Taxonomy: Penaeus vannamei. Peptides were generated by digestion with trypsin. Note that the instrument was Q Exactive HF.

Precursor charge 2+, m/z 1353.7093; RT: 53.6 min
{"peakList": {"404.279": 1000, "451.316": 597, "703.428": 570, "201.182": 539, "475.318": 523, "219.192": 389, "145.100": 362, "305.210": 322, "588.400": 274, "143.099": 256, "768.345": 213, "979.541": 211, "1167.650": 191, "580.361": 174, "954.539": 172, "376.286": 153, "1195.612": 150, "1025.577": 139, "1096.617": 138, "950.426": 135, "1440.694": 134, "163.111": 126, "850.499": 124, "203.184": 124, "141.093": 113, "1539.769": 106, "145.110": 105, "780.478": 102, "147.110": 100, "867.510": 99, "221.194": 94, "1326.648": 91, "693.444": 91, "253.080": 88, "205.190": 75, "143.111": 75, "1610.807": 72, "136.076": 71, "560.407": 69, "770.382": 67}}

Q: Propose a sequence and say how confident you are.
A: [+304.2054]-VALDFESEMNVAAASSSLEK[+304.2054]
Confidence in the match: almost certain

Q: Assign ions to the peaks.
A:
451.32  y1
580.36  y2
693.44  y3
780.48  y4
867.51  y5
954.54  y6
1025.58  y7
1096.62  y8
1167.65  y9
404.28  b1
475.32  b2
588.40  b3
703.43  b4
850.50  b5
979.54  b6
1195.61  b8
1326.65  b9
1440.69  b10
1539.77  b11
1610.81  b12
376.29  a1
560.41  a3
305.21  cleaved tag

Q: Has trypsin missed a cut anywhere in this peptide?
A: Zero.

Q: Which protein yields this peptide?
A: Slow-type skeletal muscle actin 10 (A0A2H4V3D6), residues 220 to 239; it is shared, with other genes numbering 5.

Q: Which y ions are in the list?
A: y1, y2, y3, y4, y5, y6, y7, y8 and y9.